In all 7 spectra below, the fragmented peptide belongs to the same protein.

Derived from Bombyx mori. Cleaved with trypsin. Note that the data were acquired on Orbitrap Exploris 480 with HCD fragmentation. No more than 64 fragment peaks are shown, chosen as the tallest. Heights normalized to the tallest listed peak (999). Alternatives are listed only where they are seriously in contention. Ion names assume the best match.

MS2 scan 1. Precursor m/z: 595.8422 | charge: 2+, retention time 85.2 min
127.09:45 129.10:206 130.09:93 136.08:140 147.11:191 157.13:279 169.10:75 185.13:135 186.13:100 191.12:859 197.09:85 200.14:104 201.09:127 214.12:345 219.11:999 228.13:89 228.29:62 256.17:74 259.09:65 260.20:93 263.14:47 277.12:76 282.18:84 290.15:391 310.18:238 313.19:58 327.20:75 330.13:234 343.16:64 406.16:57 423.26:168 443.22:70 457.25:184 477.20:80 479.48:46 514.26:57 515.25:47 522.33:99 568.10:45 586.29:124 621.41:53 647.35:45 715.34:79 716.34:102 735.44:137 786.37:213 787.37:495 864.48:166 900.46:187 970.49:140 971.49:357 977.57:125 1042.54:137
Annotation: 147.11 = y1, 260.20 = y2, 423.26 = y3, 522.33 = y4, 621.41 = y5, 735.44 = y6, 864.48 = y7, 977.57 = y8, 214.12 = b2, 327.20 = b3, 129.10 = y1-H2O, 130.09 = y1-NH3, 197.09 = b2-NH3, 310.18 = b3-NH3, 186.13 = a2, 313.19 = int NVV, 343.16 = int ENV, 136.08 = Imm-Y
Possible sequences: {"VNIENVVYLK": "99%"}
Probable second peptide in the scan: FAAIAEEFYK (2+, m/z 594.80): 219.11 = b2, 290.15 = b3, 457.25 = y3, 586.29 = y4, 715.34 = y5, 786.37 = y6, 970.49 = y8

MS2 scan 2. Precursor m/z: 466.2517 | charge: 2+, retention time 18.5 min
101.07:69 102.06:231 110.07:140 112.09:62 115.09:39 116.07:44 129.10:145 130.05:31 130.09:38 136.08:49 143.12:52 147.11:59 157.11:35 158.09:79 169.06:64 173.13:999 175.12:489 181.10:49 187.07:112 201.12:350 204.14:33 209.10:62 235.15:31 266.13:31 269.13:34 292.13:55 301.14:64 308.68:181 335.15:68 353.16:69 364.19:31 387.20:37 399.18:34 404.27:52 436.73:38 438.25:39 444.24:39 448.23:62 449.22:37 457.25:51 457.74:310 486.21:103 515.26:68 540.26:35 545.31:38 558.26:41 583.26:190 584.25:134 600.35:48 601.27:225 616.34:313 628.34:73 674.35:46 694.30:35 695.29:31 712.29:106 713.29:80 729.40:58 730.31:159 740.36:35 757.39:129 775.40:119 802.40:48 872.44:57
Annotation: 175.12 = y1, 545.31 = y4, 674.35 = y5, 775.40 = y6, 387.20 = b3, 515.26 = b4, 628.34 = b5, 757.39 = b6, 157.11 = y1-H2O, 158.09 = y1-NH3, 740.36 = b6-NH3, 600.35 = a5, 457.25 = precursor-H2O(2+), 457.74 = precursor-NH3(2+), 101.07 = Imm-Q, 102.06 = Imm-E, 112.09 = Imm-R-NH3
Possible sequences: {"RTEQLER": "99%"}

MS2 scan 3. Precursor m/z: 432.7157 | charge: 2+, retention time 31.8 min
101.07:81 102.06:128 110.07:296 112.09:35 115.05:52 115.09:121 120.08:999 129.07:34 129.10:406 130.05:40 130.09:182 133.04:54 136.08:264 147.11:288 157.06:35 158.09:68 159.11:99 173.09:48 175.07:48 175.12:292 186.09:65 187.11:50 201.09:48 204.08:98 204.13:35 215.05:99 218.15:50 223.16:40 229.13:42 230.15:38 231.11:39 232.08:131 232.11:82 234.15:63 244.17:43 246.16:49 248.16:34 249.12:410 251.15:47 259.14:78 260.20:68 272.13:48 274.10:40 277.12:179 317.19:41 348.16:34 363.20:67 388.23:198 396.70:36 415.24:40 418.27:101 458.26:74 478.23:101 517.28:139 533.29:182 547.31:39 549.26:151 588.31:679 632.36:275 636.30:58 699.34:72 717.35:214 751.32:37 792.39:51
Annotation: 175.12 = y1, 246.16 = y2, 388.23 = y4, 517.28 = y5, 259.14 = y5(2+), 588.31 = y6, 717.35 = y7, 277.12 = b2, 348.16 = b3, 158.09 = y1-NH3, 229.13 = y2-NH3, 699.34 = y7-H2O, 249.12 = a2, 173.09 = int EA-CO, 201.09 = int EA, 272.13 = int AEA, 102.06 = Imm-E, 112.09 = Imm-R-NH3, 120.08 = Imm-F
Possible sequences: {"FEAEAAAR": "99%"}

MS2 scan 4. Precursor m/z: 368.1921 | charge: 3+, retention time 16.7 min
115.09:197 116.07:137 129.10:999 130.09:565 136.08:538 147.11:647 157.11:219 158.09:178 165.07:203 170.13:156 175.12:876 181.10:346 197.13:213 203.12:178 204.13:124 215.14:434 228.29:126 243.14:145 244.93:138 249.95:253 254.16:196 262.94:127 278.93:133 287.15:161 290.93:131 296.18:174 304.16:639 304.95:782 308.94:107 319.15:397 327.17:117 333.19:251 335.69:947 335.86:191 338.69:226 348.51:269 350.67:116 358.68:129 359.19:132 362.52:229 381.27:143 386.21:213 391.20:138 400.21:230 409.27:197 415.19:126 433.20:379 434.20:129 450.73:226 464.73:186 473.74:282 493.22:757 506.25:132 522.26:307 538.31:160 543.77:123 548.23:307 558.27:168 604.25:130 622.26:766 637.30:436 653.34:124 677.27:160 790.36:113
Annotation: 175.12 = y1, 304.16 = y2, 433.20 = y3, 548.23 = y4, 677.27 = y5, 790.36 = y6, 473.74 = y7(2+), 157.11 = b2(2+), 335.69 = b5(2+), 400.21 = b6(2+), 464.73 = b7(2+), 158.09 = y1-NH3, 415.19 = y3-H2O, 296.18 = b2-NH3, 409.27 = b3-NH3, 538.31 = b4-NH3, 653.34 = b5-NH3, 327.17 = b5-NH3(2+), 391.20 = b6-H2O(2+), 362.52 = precursor-NH3(3+)
Possible sequences: {"RRLEDEER": "99%"}

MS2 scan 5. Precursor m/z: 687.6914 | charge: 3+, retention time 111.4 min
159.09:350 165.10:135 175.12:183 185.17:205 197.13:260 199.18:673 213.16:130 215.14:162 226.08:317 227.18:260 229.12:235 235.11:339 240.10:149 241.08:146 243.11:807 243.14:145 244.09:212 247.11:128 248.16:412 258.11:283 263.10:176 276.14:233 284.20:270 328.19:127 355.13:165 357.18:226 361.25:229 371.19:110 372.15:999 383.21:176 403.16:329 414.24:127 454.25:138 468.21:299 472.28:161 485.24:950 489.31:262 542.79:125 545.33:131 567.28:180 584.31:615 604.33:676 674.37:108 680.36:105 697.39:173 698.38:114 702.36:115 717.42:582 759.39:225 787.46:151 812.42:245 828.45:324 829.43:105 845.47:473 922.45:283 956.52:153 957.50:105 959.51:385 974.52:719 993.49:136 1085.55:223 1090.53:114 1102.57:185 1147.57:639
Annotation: 248.16 = y2, 361.25 = y3, 489.31 = y4, 604.33 = y5, 717.42 = y6, 845.47 = y7, 974.52 = y8, 1102.57 = y9, 243.11 = b2, 372.15 = b3, 485.24 = b4, 584.31 = b5, 697.39 = b6, 812.42 = b7, 472.28 = y4-NH3, 828.45 = y7-NH3, 414.24 = y7-H2O(2+), 956.52 = y8-H2O, 957.50 = y8-NH3, 1085.55 = y9-NH3, 542.79 = y9-H2O(2+), 226.08 = b2-NH3, 355.13 = b3-NH3, 468.21 = b4-NH3, 567.28 = b5-NH3, 680.36 = b6-NH3, 185.17 = int IV-CO, 197.13 = int LT-H2O, 213.16 = int IV, 215.14 = int LT, 229.12 = int ID, 235.11 = int DF-CO, 240.10 = int QE-H2O, 243.14 = int EI, 244.09 = int DQ, 258.11 = int QE, 263.10 = int DF, 276.14 = int FQ, 328.19 = int VID, 357.18 = int QID, 371.19 = int QEI
Possible sequences: {"NQEIVIDFQEQIDQLTK": "99%"}

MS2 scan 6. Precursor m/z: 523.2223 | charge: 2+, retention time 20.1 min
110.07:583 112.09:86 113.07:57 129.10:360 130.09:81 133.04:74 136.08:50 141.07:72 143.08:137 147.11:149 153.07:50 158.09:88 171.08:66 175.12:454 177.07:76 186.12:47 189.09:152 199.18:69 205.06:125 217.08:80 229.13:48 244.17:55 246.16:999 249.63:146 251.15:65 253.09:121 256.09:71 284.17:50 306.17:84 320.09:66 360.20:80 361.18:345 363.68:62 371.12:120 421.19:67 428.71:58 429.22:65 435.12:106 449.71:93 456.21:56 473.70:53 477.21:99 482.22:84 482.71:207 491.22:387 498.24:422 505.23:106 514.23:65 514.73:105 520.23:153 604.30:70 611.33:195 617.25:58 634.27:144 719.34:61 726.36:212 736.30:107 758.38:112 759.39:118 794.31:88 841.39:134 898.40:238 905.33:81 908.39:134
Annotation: 175.12 = y1, 246.16 = y2, 361.18 = y3, 498.24 = y4, 249.63 = y4(2+), 611.33 = y5, 306.17 = y5(2+), 726.36 = y6, 363.68 = y6(2+), 841.39 = y7, 421.19 = y7(2+), 898.40 = y8, 449.71 = y8(2+), 205.06 = b2, 320.09 = b3, 435.12 = b4, 158.09 = y1-NH3, 229.13 = y2-NH3, 141.07 = b2-CH4SO, 256.09 = b3-CH4SO, 371.12 = b4-CH4SO, 177.07 = a2, 491.22 = precursor-CH4SO(2+), 251.15 = int LH, 253.09 = int HD, 110.07 = Imm-H, 112.09 = Imm-R-NH3
Possible sequences: {"M[Oxidation]GDDLHDAR": "99%"}

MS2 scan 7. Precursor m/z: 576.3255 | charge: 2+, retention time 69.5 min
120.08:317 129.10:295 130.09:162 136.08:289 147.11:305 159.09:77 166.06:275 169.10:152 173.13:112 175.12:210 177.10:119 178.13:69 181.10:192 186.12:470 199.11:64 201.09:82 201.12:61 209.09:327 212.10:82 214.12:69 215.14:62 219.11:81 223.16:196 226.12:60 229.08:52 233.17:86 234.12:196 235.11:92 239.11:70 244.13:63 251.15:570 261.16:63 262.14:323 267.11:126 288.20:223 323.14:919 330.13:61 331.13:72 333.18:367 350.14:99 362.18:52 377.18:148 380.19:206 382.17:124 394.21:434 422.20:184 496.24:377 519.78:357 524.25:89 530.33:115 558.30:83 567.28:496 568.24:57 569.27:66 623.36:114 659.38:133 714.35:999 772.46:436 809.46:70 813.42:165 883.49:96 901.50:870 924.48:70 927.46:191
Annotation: 175.12 = y1, 288.20 = y2, 530.33 = y4, 659.38 = y5, 772.46 = y6, 901.50 = y7, 519.78 = y8(2+), 251.15 = b2, 380.19 = b3, 883.49 = y7-H2O, 362.18 = b3-H2O, 223.16 = a2
Possible sequences: {"LHELEIELR": "99%"}
Probable second peptide in the scan: EPNVFAYADK (2+, m/z 577.28): 147.11 = y1, 262.14 = y2, 333.18 = y3, 496.24 = y4, 567.28 = y5, 714.35 = y6, 813.42 = y7, 927.46 = y8

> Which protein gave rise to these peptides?
Paramyosin (100174848, B3VTP0).

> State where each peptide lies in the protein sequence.
NQEIVIDFQEQIDQLTK (121-137), VNIENVVYLK (221-230), RRLEDEER (242-249), FEAEAAAR (300-307), RTEQLER (370-376), MGDDLHDAR (430-438), LHELEIELR (448-456).

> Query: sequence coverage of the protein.
covered=68; length=878 residues; coverage=8%